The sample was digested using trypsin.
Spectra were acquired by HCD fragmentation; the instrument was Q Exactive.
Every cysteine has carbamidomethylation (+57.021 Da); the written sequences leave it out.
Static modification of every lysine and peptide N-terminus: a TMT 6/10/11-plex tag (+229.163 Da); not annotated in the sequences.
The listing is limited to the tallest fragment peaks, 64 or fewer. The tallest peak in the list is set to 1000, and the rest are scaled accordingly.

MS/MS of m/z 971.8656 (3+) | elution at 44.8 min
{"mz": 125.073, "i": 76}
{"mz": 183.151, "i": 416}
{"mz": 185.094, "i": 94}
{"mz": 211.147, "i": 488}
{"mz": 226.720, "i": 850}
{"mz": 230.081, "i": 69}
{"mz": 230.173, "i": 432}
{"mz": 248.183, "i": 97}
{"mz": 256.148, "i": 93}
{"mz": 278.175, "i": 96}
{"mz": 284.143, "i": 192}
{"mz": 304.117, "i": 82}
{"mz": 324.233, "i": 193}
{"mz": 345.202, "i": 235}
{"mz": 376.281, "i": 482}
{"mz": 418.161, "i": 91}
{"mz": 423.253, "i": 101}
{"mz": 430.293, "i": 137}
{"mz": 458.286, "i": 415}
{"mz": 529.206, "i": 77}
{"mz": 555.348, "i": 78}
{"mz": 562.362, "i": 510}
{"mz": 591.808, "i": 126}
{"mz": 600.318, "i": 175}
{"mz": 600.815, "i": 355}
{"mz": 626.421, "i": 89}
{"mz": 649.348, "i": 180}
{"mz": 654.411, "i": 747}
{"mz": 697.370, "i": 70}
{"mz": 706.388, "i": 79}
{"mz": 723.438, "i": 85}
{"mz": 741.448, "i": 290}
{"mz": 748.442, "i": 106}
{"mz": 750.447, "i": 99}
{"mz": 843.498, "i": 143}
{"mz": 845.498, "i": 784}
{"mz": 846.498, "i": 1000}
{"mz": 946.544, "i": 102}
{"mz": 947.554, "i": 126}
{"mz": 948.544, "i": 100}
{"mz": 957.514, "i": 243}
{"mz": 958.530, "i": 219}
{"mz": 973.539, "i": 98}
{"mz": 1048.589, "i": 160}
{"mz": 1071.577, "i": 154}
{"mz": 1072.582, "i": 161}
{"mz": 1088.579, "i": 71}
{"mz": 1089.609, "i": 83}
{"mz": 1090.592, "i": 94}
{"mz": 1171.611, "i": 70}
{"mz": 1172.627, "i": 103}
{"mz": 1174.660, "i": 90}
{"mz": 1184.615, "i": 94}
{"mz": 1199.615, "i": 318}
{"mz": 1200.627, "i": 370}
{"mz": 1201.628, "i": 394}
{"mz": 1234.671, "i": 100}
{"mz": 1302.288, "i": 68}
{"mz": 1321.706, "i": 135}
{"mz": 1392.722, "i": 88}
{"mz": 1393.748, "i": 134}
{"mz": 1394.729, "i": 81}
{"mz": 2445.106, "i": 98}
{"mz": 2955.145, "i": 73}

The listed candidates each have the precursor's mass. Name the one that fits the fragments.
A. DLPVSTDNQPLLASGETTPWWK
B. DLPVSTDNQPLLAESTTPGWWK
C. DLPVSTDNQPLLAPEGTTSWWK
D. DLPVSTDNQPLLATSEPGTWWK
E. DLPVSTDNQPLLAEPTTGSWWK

A, i.e. DLPVSTDNQPLLASGETTPWWK. How many b and y ions does each candidate match? 14 for A, 11 for B, 11 for C, 11 for D and 11 for E.

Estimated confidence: near certain, 99%
Fragment ions: 376.28 -> y1 +K | 562.36 -> y2 +W | 748.44 -> y3 +W | 845.50 -> y4 +P | 423.25 -> y4^2 | 946.54 -> y5 +T | 345.20 -> b1 +D | 458.29 -> b2 +L | 555.35 -> b3 +P | 654.41 -> b4 +V | 741.45 -> b5 +S | 957.51 -> b7 +TD | 1071.58 -> b8 +N | 1199.62 -> b9 +Q | 1171.61 -> y19-NH3^2 | 723.44 -> b5-H2O | 1392.72 -> b11-NH3 | 430.29 -> a2 | 626.42 -> a4 | 304.12 -> int. STD | 324.23 -> int. PLL | 418.16 -> int. STDN | 230.17 -> intact tag | 958.53 -> b7 13C | 1072.58 -> b8 13C | 1200.63 -> b9 13C | 1201.63 -> b9 13C2 | 1393.75 -> b11-NH3 13C | 1394.73 -> b11-NH3 13C2